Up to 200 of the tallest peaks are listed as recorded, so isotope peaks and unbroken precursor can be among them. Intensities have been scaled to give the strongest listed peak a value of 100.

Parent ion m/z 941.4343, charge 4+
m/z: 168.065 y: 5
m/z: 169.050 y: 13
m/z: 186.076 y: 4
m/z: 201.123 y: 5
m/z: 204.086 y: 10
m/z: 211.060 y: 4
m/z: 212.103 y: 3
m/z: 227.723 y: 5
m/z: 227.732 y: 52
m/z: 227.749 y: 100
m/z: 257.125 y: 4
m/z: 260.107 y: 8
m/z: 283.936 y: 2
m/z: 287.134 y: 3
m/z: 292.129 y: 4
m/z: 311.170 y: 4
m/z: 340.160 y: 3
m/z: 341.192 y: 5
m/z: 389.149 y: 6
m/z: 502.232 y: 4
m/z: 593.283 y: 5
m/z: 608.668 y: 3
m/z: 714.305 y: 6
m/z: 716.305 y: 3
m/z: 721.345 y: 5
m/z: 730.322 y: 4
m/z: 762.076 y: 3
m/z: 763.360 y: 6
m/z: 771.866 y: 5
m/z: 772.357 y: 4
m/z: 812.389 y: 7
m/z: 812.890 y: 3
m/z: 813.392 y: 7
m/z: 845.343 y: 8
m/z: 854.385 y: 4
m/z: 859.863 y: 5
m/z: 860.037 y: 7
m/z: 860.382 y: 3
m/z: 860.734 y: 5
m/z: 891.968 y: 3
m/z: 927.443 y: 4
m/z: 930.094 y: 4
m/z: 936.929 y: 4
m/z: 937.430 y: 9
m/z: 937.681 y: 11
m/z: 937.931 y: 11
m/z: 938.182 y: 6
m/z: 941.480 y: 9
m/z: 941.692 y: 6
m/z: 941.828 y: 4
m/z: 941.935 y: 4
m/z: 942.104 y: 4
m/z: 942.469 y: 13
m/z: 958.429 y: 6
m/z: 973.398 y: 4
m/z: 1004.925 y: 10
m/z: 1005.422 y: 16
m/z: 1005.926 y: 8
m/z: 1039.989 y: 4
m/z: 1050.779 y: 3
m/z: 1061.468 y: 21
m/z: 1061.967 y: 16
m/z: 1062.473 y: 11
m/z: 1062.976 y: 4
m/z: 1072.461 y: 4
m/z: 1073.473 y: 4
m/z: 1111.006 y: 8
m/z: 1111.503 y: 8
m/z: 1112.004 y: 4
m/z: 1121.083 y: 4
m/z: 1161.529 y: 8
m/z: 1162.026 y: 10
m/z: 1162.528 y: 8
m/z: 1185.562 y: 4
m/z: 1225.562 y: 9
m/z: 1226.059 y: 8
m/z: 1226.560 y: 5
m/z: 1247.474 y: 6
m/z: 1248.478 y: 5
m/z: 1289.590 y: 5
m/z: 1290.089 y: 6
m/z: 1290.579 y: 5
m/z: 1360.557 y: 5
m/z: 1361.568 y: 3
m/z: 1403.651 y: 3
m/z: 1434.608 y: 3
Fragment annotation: 260.11 [b2], 287.13 [QAS internal], 341.19 [y3], 389.15 [b3], 502.23 [b4], 714.31 [y6], 716.31 [y12++], 730.32 [b6], 845.34 [b7], 936.93 [precursor-H2O++++], 958.43 [b8], 973.40 [y8], 1004.93 [y17++], 1005.42 [y17++ isotope], 1005.93 [y17++ 2nd isotope], 1061.47 [y18++], 1061.97 [y18++ isotope], 1062.47 [y18++ 2nd isotope], 1062.98 [y18++ 3rd isotope], 1072.46 [b9], 1073.47 [b9 isotope], 1111.01 [y19++], 1111.50 [y19++ isotope], 1112.00 [y19++ 2nd isotope], 1161.53 [y20++], 1162.03 [y20++ isotope], 1162.53 [y20++ 2nd isotope], 1185.56 [b10], 1225.56 [y21++], 1226.06 [y21++ isotope], 1226.56 [y21++ 2nd isotope], 1247.47 [y10], 1248.48 [y10 isotope], 1289.59 [y22++], 1290.09 [y22++ isotope], 1360.56 [y11], 1361.57 [y11 isotope]
Possible peptides:
  MQELNNDINLQQTVIYQASQALNC[+57.0215]C[+57.0215]VDEEHGK, confident
Modified residues: carbamidomethylation on C24 and carbamidomethylation on C25; Chemical formula: C155H248N46O57S3; Monoisotopic mass: 3761.7084 Da; Precursor mass error: -0.1 ppm; Explained intensity: 39%; Observed mass: 3761.708 Da; Order not fixed by the main ion series: M1-Q2, Y16-Q20, N23-C24, C25-V26, D27-E29, H30-K32

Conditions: Cleavage enzyme: trypsin. Fragmentation technique: HCD.